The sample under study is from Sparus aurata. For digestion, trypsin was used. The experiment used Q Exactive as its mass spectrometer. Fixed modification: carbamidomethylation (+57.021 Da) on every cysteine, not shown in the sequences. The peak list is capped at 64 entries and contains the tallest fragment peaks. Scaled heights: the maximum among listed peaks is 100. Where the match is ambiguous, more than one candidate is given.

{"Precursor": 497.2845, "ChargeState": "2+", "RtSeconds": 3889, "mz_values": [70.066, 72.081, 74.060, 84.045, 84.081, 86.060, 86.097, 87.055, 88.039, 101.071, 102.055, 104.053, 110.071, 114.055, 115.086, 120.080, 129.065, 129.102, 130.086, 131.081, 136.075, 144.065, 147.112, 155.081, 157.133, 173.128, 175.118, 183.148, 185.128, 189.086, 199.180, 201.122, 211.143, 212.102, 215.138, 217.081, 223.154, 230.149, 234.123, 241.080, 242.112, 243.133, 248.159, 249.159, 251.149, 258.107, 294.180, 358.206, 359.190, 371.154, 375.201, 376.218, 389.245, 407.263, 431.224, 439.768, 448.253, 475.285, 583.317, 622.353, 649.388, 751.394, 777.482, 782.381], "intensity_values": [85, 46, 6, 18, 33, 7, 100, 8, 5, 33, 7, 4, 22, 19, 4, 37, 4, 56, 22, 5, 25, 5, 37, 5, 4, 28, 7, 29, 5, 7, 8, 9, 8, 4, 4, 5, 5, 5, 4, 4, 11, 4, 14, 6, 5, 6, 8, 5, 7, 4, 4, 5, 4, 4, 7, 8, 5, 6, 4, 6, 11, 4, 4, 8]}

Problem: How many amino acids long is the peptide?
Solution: It has 8 residues.

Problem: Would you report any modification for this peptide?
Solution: None.

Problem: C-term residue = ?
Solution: Lysine, K.

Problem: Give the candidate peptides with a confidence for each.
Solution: DTKLELFK
Certainty: confident
Lower-ranked matches: -

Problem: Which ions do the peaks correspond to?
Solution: {"imm. T": 74.06, "imm. E-H2O": 84.05, "imm. K-NH3": 84.08, "imm. L/I": 86.10, "a1+": 88.04, "imm. E": 102.06, "imm. F": 120.08, "y1-H2O+": 129.10, "y1-NH3+": 130.09, "y1+": 147.11, "a2+": 189.09, "b2+": 217.08, "y2+": 294.18, "y6++": 389.25, "y3+": 407.26, "y7++": 439.77, "y5+": 649.39, "y6+": 777.48}

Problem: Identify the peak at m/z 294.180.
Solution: For m/z 294.180, the assignment is y2+: the last 2 residues (FK), charge 1+.

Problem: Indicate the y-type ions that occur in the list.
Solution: y1, y2, y3, y5, y6 and y7.

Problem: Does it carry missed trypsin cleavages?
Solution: 1 missed: after K3.